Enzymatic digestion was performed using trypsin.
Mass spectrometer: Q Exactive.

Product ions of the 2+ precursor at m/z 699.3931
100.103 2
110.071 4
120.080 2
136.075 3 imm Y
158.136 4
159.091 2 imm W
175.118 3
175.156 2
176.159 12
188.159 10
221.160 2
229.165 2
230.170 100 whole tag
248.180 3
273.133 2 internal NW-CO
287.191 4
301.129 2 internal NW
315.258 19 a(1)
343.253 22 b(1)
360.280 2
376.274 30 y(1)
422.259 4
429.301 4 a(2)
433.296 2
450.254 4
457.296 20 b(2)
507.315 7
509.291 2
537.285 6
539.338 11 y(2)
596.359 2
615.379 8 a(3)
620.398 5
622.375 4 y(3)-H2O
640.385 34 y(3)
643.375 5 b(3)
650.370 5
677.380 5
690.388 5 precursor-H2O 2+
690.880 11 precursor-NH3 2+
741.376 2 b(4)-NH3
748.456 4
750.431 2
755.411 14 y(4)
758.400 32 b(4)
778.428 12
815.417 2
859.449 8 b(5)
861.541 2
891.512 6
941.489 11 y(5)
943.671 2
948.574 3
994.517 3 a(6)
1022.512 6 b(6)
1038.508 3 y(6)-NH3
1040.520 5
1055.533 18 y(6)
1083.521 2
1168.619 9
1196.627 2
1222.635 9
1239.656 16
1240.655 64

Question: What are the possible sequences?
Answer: (tmt)-LNWDTYK(tmt)
Certainty: confident

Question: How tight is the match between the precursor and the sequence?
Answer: Error -2.9 ppm vs. calculated m/z 699.3951.

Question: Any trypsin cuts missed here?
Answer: The peptide contains none.